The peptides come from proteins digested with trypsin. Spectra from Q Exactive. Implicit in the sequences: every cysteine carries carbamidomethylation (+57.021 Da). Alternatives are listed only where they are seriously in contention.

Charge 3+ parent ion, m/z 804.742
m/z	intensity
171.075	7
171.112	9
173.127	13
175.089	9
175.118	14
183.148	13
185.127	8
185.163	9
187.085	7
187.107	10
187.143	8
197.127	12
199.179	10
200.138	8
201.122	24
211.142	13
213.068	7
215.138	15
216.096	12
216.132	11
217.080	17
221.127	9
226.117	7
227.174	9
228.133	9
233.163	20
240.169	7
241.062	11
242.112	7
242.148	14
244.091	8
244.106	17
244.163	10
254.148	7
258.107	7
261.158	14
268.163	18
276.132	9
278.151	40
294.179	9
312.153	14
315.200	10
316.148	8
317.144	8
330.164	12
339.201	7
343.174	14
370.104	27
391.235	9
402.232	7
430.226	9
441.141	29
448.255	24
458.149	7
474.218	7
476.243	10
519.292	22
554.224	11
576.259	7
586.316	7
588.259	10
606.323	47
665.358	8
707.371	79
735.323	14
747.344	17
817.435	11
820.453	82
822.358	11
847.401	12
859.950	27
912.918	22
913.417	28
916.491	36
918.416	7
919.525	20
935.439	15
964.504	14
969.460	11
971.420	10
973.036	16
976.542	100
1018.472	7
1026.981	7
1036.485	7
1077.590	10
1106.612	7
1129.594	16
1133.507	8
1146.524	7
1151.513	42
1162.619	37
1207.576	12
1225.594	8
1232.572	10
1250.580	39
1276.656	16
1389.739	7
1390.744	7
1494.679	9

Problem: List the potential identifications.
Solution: SKEENFSLTDVWGVLTSAGIMK
Confidence: very high, 99%

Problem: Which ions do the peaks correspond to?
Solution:
- y10, 976.542
- y8, 820.453
- y7, 707.371
- y6, 606.323
- b10, 1151.513
- y2, 278.151
- b11, 1250.580
- y11, 1162.619
- int. SL, 201.122
- y4, 448.255
- y5, 519.292
- y9, 919.525
- b13++, 747.344
- int. WG, 244.106
- int. TD, 217.080
- int. LT, 215.138
- b8, 935.439
- int. LTD-H2O, 312.153
- int. AGI, 242.148
- b6, 735.323
- int. VWG, 343.174
- int. SL-CO, 173.127
- int. LT-H2O, 197.127
- int. SAG, 216.096
- int. LTD, 330.164
- b7, 822.358
- b2, 216.132
- b5, 588.259
- b11-H2O, 1232.572
- int. GI, 171.112
- y3, 391.235
- int. TDV, 316.148
- int. LT-CO, 187.143
- int. EN, 244.091
- b10-H2O, 1133.507
- int. TSAG, 317.144
- b4, 474.218
- b9, 1036.485
- b8-NH3, 918.416
- b10++, 576.259
- b9-H2O, 1018.472